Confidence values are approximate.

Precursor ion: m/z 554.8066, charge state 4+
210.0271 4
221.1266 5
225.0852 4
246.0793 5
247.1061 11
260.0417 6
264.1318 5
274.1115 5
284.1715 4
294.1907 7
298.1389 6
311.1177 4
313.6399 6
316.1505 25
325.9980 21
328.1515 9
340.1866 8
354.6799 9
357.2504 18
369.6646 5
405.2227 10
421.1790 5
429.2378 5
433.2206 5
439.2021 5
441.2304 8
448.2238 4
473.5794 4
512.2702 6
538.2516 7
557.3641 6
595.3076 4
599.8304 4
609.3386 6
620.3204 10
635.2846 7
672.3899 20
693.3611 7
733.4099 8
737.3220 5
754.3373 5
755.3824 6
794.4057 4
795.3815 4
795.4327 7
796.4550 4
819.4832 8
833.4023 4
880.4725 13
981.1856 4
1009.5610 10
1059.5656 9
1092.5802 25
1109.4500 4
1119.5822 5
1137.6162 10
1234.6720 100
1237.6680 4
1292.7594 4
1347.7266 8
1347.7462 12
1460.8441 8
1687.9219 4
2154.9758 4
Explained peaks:
284.1715	y2
298.1389	b3-18
316.1505	b3
328.1515	internal-TPE
340.1866	internal-PEI
429.2378	b4
512.2702	b5-18
538.2516	y5-17
795.4327	y14^2+
1009.5610	y9
1119.5822	y10-18
1137.6162	y10
1234.6720	y11
1347.7462	y12
1460.8441	y13
Candidate sequences:
1) DSLITPEILPQLGRQPSSHK: 90%
Mods: none | Molecular formula: C97H162N28O31 | Mass error: +0.5 ppm | Intensity explained: 39% | Bond coverage: 9 of 19 | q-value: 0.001 | Protein's organism: Saccharomyces cerevisiae | Residues whose order the peaks leave open: D1-L3, T5-P6, L12-S18, H19-K20

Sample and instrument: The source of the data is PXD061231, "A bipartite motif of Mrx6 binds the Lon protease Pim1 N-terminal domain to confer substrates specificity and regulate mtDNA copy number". The sample is from Saccharomyces cerevisiae. The sample: material: mitochondria. The peptides result from digestion with trypsin. Measured on impact II. These are deconvoluted peaks, so an ion of higher charge, the precursor included, can appear at its 1+ m/z.